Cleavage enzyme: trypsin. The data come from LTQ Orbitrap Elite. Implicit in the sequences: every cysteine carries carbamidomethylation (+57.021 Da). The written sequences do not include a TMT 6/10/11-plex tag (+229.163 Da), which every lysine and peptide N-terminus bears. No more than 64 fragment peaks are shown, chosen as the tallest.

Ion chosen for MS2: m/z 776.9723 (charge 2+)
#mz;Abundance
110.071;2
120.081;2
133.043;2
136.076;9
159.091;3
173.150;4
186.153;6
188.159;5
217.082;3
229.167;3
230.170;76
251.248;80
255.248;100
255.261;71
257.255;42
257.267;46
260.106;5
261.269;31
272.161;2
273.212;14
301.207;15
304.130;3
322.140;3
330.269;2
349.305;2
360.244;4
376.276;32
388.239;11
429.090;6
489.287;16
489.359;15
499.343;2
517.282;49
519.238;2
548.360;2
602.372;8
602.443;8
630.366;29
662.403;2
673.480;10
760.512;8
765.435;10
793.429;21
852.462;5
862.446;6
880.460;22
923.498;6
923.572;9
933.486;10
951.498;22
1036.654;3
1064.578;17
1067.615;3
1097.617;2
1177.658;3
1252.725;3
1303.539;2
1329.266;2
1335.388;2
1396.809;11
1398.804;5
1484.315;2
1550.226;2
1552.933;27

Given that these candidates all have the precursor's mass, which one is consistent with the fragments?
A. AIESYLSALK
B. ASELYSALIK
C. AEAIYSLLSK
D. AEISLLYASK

Option B. Matched fragment ions of the b and y series: 10 for A, 17 for B, 4 for C and 6 for D.

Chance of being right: 0.99
What each peak is:
mz,ion
136.076,immonium Y
230.170,cleaved tag
272.161,internal SAL
273.212,a1
301.207,b1
304.130,internal YSA-H2O
322.140,internal YSA
360.244,a2
376.276,y1
388.239,b2
489.287,a3
489.359,y2
517.282,b3
602.372,a4
602.443,y3
630.366,b4
673.480,y4
760.512,y5
765.435,a5
793.429,b5
852.462,a6
862.446,b6-H2O
880.460,b6
923.498,a7
923.572,y6
933.486,b7-H2O
951.498,b7
1036.654,y7
1064.578,b8
1177.658,b9
1252.725,y9
1552.933,prec